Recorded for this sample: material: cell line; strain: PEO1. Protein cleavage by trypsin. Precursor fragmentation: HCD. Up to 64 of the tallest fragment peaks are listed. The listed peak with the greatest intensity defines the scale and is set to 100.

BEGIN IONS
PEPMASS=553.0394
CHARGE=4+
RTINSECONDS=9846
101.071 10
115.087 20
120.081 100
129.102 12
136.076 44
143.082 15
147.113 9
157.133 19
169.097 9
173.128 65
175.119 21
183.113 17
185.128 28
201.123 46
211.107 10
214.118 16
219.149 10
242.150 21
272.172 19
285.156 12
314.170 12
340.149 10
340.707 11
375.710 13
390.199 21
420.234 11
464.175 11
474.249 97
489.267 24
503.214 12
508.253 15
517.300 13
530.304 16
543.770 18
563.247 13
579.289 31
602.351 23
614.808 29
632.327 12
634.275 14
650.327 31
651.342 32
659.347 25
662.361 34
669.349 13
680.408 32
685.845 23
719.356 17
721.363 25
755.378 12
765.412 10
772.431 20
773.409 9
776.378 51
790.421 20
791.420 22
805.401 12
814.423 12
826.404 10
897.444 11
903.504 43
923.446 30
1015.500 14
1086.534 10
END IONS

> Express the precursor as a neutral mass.
The neutral mass is 2208.128 Da, from (m/z − 1.00728) × 4.

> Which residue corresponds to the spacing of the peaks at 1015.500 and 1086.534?
The step is 71.034; alanine (A) has residue mass 71.037 and matches it.

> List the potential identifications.
  LAGASPATVAAAAAAGSGPKDPMAR (0.99)

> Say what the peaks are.
175.119	y_1
474.249	y_4
814.423	y_7
1015.500	y_10
508.253	y_10(2+)
1086.534	y_11
543.770	y_11(2+)
579.289	y_12(2+)
614.808	y_13(2+)
650.327	y_14(2+)
685.845	y_15(2+)
721.363	y_16(2+)
185.128	b_2
242.150	b_3
669.349	b_8
651.342	b_8-H2O
157.133	a_2
214.118	int(AAA)
285.156	int(AAAA)

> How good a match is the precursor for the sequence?
Calculated m/z 553.0403 implies an error of -1.6 ppm.

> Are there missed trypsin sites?
1 (after K20).

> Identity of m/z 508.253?
It is y_10(2+) at m/z 508.253: the last 10 residues (GSGPKDPMAR), charge 2+.

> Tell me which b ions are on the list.
b2, b3 and b8.